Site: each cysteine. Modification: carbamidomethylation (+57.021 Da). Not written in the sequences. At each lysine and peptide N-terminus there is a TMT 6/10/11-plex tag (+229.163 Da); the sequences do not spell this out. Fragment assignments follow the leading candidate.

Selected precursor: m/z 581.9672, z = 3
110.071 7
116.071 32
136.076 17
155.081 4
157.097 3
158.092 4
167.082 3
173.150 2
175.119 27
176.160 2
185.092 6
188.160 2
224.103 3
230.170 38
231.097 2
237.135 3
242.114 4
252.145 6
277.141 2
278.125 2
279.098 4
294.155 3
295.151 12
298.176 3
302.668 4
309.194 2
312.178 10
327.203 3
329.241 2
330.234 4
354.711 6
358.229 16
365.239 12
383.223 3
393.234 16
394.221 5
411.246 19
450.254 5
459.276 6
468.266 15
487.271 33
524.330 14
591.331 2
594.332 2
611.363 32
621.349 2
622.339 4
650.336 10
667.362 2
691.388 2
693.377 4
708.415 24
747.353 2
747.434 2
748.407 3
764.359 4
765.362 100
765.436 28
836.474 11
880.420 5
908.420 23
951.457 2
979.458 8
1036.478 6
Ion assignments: 175.119 -> y1; 312.178 -> y2; 411.246 -> y3; 524.330 -> y4; 611.363 -> y5; 708.415 -> y6; 354.711 -> y6++; 765.436 -> y7; 383.223 -> y7++; 836.474 -> y8; 358.229 -> b1; 487.271 -> b2; 650.336 -> b3; 765.362 -> b4; 908.420 -> b5; 979.458 -> b6; 1036.478 -> b7; 158.092 -> y1-NH3; 295.151 -> y2-NH3; 393.234 -> y3-H2O; 394.221 -> y3-NH3; 594.332 -> y5-NH3; 691.388 -> y6-NH3; 748.407 -> y7-NH3; 747.353 -> b4-H2O; 330.234 -> a1; 459.276 -> a2; 622.339 -> a3; 880.420 -> a5; 951.457 -> a6; 155.081 -> internal-GP; 157.097 -> internal-PS-CO; 167.082 -> internal-PS-H2O; 185.092 -> internal-PS; 224.103 -> internal-GPS-H2O; 237.135 -> internal-VH; 242.114 -> internal-GPS; 279.098 -> internal-YD; 298.176 -> internal-PSI; 110.071 -> imm(H); 136.076 -> imm(Y); 230.170 -> tag ion
Peptide: QEYDE[+14.0157]AGPSIVHR, 90%
PTMs: methylation on E5
Mass error: +0.4 ppm
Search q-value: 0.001
Residues the ladder does not order: none

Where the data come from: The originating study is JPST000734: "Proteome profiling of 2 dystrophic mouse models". The sample derives from Mus musculus. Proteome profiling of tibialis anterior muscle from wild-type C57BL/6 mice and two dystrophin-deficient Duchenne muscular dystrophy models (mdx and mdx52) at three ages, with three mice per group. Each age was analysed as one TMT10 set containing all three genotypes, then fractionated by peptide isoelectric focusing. Sample conditions: strain: C57BL/6 background; material: tibialis anterior muscle; health: mixed: healthy and Duchenne muscular dystrophy models; time: 16 weeks of age; multiplexed genotypes: wild type, mdx, mdx52 (3 mice each). Proteins were cut into peptides with trypsin. Mass spectrometer: Q Exactive. Fragmentation method: HCD.